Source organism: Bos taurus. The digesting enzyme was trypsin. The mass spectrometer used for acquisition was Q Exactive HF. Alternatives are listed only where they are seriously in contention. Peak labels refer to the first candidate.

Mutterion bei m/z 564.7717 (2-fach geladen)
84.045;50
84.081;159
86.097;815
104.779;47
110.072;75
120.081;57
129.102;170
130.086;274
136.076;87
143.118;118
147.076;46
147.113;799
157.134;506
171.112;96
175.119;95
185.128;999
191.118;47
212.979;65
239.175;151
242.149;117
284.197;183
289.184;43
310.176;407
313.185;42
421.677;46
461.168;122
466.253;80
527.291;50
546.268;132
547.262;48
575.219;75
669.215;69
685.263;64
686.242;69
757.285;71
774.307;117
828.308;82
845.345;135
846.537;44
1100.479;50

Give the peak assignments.
147.11 = y1 +K; 310.18 = y2 +Y; 461.17 = y3 +C(+47.98); 774.31 = y6 +AQN; 845.35 = y7 +A; 185.13 = b2 +IA; 284.20 = b3 +V; 129.10 = y1-H2O; 130.09 = y1-NH3; 686.24 = y5-NH3; 757.29 = y6-NH3; 157.13 = a2; 143.12 = AV-CO internal; 171.11 = AV internal; 242.15 = AVA internal; 313.19 = AVAA internal; 84.05 = imm. Q-NH3; 84.08 = imm. K-NH3; 86.10 = imm. L/I; 136.08 = imm. Y

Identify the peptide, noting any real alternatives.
{"IAVAAQNC(+47.98)YK": 0.90}

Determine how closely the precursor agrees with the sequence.
That is an error of +0.7 ppm, since the calculated m/z is 564.7713.

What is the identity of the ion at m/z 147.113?
What appears at m/z 147.113 is y1, namely the last residue (K), charge 1+.

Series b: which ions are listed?
b2 and b3.

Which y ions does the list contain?
y1, y2, y3, y6 and y7.